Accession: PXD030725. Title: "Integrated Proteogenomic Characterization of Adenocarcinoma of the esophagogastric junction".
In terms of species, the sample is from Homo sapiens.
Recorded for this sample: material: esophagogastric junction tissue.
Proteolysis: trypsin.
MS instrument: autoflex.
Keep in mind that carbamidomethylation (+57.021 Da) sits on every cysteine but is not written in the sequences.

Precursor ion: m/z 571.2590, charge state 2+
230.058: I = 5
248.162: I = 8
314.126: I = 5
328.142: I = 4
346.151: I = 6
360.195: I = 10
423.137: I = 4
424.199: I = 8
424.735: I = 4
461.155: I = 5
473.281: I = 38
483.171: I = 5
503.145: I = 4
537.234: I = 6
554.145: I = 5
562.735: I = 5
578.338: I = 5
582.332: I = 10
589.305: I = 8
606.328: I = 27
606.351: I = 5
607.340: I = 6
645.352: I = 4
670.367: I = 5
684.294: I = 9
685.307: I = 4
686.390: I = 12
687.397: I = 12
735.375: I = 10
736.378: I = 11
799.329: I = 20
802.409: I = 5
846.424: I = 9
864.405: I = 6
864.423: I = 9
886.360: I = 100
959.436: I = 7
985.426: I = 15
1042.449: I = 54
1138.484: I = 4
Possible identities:
* VGVSDFCETK | 99%
Mods: only the fixed ones
Molecular formula: C48H76N12O18S
Calculated monoisotopic mass: 1140.5121 Da
Intensity explained: 43%
Source protein: DNA-directed RNA polymerase II subunit RPB2 (POLR2B, P30876)
Location: 351-360
Protein's organism: Homo sapiens
Specificity: one end was not made by the enzyme
Residues the ladder does not order: D5-F6, C7-E8, T9-K10
Peak assignments:
248.162 y2
537.234 y4
799.329 y6
886.360 y7
985.426 y8
1042.449 y9